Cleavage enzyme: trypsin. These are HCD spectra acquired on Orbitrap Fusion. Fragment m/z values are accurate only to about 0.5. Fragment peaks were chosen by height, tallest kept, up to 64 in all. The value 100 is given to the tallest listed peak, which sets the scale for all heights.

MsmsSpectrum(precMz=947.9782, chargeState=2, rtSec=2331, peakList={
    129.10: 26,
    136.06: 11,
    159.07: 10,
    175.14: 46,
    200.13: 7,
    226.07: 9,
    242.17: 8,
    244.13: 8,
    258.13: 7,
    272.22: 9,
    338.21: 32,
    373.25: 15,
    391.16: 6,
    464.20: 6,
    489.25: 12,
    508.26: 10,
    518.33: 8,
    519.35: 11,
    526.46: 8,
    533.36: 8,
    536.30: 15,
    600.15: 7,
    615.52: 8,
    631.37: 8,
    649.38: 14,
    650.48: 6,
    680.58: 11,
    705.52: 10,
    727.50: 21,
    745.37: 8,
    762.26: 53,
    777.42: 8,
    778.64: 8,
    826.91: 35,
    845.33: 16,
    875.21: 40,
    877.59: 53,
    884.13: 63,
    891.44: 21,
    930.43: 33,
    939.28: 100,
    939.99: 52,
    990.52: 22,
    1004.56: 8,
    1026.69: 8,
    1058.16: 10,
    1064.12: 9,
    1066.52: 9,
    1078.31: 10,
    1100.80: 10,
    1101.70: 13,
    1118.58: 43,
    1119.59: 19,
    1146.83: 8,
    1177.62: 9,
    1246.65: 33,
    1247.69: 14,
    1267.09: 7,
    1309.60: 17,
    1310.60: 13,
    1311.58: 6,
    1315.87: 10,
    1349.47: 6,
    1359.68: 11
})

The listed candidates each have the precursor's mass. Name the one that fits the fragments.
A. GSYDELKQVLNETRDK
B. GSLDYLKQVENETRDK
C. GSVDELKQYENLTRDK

GSLDYLKQVENETRDK, listed as B. Totals of matched b and y ions: 5 for A, 15 for B and 4 for C.

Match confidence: almost certain
Annotated peaks: y4 = 519.35, y7 +ENE = 891.44, y8 +V = 990.52, y9 +Q = 1118.58, y10 +K = 1246.65, y11++ +L = 680.58, b3 +GSL = 258.13, b4 +D = 373.25, b5 +Y = 536.30, b6 +L = 649.38, b7 +K = 777.42, b9 +QV = 1004.56, b11 +EN = 1247.69, b15++ = 875.21, y1-H2O = 129.10, y2-H2O = 244.13, y6-NH3 = 745.37, b5-H2O = 518.33, a5 = 508.26, y6 or y12++ = 762.26, y11 or b12-NH3 = 1359.68, prec-H2O++ = 939.28, imm Y = 136.06, b6 isotope = 650.48, y9 isotope = 1119.59